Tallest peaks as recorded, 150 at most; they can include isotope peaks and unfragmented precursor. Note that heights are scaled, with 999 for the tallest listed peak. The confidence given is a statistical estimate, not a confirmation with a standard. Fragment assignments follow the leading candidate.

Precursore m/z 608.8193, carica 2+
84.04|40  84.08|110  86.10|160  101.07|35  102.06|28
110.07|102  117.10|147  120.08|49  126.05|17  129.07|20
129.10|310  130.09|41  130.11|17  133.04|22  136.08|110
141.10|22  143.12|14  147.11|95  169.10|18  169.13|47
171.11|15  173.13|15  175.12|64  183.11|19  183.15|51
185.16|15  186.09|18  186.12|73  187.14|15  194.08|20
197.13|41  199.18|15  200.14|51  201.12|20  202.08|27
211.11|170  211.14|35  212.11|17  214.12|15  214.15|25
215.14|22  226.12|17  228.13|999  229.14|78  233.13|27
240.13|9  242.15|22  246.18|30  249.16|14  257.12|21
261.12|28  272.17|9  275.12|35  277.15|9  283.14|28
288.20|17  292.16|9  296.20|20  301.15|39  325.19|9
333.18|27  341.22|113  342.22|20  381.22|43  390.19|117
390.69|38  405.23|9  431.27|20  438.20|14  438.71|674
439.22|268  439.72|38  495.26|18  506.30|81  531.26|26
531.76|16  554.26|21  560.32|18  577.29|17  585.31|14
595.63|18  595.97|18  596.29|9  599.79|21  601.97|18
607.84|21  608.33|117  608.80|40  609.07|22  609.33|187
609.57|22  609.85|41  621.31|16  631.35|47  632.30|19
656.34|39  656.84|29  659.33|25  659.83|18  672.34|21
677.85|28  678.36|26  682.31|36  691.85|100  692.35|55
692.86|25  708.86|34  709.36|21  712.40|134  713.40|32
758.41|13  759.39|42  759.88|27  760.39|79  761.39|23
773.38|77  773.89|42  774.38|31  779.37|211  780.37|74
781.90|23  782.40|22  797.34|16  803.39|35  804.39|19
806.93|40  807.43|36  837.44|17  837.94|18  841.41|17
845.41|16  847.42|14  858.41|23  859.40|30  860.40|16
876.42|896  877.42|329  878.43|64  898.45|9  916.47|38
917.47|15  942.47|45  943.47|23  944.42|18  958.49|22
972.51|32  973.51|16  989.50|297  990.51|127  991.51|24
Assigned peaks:
y1: 175.12
y4: 554.26
y5: 682.31
y6: 779.37
y6^2+: 390.19
y7: 876.42
y7^2+: 438.71
y8: 989.50
y8^2+: 495.26
b2: 228.13
b3: 341.22
y7-H2O: 858.41
y7-NH3: 859.40
b2-NH3: 211.11
b7-H2O: 760.39
a2: 200.14
int(LP-CO): 183.15
int(LP): 211.14
int(QL-CO): 214.15
int(PQ): 226.12
int(QL): 242.15
int(PPQD): 438.20
imm. Q-NH3: 84.04
imm. L/I: 86.10
imm. Q: 101.07
imm. Y: 136.08
b2-NH3 M+1: 212.11
b2 M+1: 229.14
b3 M+1: 342.22
y6^2+ M+1: 390.69
y7^2+ M+1: 439.22
y7^2+ M+2: 439.72
b7-H2O M+1: 761.39
y6 M+1: 780.37
y7-NH3 M+1: 860.40
y7 M+1: 877.42
y7 M+2: 878.43
y8 M+1: 990.51
y8 M+2: 991.51
Candidate peptides:
1. VQLPPQDYTR, probability 0.99
Formula: C54H85N15O17; Calculated monoisotopic mass: 1215.6248 Da; Matched intensity: 58%; Protein match: Dihydrolipoyllysine-residue succinyltransferase component of 2-oxoglutarate dehydrogenase complex, mitochondrial (100120735, A0A7M7G6E5); Residues: 237-246; Protein's organism: Nasonia vitripennis; Measured neutral mass: 1215.624 Da; Stretches of unproven order: V1-Q2, D7-T9

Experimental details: This one is from Nasonia vitripennis. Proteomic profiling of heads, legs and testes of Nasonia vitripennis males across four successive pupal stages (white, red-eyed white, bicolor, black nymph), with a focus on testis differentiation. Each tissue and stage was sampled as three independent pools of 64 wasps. Proteins were digested with trypsin. Instrument used: Q Exactive HF.